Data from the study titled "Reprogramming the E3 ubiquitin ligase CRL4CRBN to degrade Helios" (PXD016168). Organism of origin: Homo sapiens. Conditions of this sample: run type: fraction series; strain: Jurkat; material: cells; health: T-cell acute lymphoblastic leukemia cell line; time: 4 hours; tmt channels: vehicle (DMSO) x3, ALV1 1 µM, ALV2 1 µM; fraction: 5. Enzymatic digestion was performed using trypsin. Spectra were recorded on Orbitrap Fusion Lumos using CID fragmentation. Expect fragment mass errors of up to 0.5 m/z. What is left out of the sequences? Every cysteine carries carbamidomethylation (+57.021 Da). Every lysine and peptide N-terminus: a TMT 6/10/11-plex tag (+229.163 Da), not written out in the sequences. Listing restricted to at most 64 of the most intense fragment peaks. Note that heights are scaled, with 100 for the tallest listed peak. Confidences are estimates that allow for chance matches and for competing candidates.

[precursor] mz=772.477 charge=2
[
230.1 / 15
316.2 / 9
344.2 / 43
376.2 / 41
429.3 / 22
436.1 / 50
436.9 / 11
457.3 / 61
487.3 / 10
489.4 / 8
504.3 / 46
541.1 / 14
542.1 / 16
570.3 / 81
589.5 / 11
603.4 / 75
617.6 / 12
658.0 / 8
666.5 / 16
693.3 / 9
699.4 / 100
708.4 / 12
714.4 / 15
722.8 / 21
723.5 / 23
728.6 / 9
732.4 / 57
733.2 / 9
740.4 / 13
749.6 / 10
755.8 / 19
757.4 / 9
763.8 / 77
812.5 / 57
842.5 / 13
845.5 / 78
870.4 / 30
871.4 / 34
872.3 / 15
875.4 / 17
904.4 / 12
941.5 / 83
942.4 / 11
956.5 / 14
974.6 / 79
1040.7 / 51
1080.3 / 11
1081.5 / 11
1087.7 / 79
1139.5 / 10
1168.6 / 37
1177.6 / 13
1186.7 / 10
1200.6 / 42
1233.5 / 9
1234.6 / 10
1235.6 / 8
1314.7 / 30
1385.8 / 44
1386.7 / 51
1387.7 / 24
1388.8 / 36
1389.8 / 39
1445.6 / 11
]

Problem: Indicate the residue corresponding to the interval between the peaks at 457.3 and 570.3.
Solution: Gap of 113.0 observed, consistent with residue mass 113.1 for leucine or isoleucine (L/I).

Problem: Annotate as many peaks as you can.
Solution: 316.2 a1 | 344.2 b1 | 376.2 y1 | 429.3 a2 | 457.3 b2 | 487.3 y2-NH3 | 504.3 y2 | 570.3 b3 | 603.4 y3 | 699.4 b4 | 714.4 y4-H2O | 732.4 y4 | 763.8 precursor-H2O++ | 812.5 b5 | 845.5 y5 | 941.5 b6 | 942.4 b6 iso1 | 956.5 y6-H2O | 974.6 y6 | 1040.7 b7 | 1087.7 y7 | 1168.6 b8 | 1200.6 y8

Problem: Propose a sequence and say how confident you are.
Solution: NLLELEVQK (99%)